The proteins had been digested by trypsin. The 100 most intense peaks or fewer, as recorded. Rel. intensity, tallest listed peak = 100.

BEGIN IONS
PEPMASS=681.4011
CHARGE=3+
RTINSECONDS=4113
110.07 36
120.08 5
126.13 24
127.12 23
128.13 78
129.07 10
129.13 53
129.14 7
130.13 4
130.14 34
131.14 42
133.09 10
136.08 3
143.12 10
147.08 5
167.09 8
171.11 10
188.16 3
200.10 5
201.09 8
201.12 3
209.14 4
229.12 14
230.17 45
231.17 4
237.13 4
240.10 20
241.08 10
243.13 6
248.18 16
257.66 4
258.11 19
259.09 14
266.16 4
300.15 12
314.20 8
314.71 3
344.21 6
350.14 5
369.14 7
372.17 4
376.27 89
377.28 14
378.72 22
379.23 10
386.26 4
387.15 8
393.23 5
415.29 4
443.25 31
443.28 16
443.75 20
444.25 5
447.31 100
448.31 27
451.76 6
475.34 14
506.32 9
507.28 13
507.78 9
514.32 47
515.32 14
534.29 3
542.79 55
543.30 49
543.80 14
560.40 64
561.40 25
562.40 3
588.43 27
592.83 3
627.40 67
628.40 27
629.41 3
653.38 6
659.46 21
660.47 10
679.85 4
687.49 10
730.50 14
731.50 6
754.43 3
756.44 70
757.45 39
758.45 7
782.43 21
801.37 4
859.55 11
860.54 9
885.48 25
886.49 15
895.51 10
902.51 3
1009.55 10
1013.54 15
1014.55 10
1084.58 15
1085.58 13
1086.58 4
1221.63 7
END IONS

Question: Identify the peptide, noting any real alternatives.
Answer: (tmt)-NVALEEQAVEAVLAK(tmt) (99%)

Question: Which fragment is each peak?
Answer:
reporter ion 126.13
reporter ion 127.12
reporter ion 128.13
reporter ion 129.13
reporter ion 129.14
reporter ion 130.13
reporter ion 130.14
reporter ion 131.14
internal VA-CO 143.12
internal VA 171.11
internal QA 200.10
internal EA 201.09
internal VE-CO 201.12
internal VE 229.12
cleaved tag 230.17
cleaved tag isotope 231.17
internal EQ-H2O 240.10
internal EE-H2O 241.08
internal LE 243.13
internal EQ 258.11
internal EE 259.09
internal AVE 300.15
b1 344.21
internal EEQ-H2O 369.14
internal LEE 372.17
y1 376.27
y1 isotope 377.28
internal EEQ 387.15
a2 415.29
b2 443.28
y2 447.31
y2 isotope 448.31
b3 514.32
b3 isotope 515.32
y3 560.40
y3 isotope 561.40
y3 2nd isotope 562.40
b4 627.40
b4 isotope 628.40
b4 2nd isotope 629.41
y4 659.46
y4 isotope 660.47
y5 730.50
y5 isotope 731.50
b5 756.44
b5 isotope 757.45
b5 2nd isotope 758.45
y6 859.55
y6 isotope 860.54
b6 885.48
b6 isotope 886.49
b7 1013.54
b7 isotope 1014.55
b8 1084.58
b8 isotope 1085.58
b8 2nd isotope 1086.58
Probably co-isolated: (tmt)-YIFELNPDHVLVK(tmt)/3 at m/z 682.40, with y2 475.34, b2 506.32, y3 588.43, b3 653.38, y4 687.49, b4 782.43, b5 895.51, b6 1009.55, b8 1221.63